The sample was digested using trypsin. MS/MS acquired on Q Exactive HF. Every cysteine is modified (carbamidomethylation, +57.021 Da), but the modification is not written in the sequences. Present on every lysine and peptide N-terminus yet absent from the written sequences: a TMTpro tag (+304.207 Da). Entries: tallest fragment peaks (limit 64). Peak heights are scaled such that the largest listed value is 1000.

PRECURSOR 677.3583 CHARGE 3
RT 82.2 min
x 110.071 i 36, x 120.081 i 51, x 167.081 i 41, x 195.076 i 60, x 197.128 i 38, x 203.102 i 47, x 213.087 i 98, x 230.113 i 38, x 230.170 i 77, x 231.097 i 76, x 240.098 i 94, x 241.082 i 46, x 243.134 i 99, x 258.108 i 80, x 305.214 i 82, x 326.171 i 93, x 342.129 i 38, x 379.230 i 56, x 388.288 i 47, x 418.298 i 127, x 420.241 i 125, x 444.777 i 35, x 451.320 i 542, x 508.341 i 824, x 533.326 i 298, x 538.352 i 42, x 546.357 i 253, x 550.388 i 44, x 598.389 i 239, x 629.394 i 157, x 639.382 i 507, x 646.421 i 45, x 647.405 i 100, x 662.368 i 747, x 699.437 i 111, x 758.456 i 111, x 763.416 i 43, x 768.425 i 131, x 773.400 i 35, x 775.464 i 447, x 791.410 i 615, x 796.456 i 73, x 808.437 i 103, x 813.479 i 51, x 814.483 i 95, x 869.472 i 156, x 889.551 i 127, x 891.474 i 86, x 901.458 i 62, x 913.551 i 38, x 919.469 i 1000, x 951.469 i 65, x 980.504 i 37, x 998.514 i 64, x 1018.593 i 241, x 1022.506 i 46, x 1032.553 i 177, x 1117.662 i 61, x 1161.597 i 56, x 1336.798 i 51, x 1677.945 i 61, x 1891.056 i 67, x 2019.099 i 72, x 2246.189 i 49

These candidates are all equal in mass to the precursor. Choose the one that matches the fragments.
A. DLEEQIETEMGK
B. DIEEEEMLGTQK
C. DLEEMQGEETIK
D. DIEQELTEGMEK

Answer: A

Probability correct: 0.99
Marked peaks: 919.469 b(5), 508.341 y(2), 662.368 b(3), 791.410 b(4), 451.320 y(1), 639.382 y(3), 533.326 b(2), 1032.553 b(6), 869.472 y(5), 768.425 y(4), 420.241 b(1), 243.134 internal LE, 213.087 internal ET-18, 240.098 internal EQ-18, 891.474 a(5), 305.214 tag ion, 258.108 internal EQ, 231.097 internal ET, 998.514 y(6), 901.458 b(5)-18, 1161.597 b(7), 203.102 internal ET-28, 763.416 a(4), 230.113 internal EQ-28, 980.504 y(6)-18, 773.400 b(4)-18
Further peaks fit a co-eluting peptide: IQTQIEVVNTFK, 3+, precursor 676.74. Ions: 546.357 b(2), 598.389 y(2), 647.405 b(3), 699.437 y(3), 775.464 b(4), 813.479 y(4)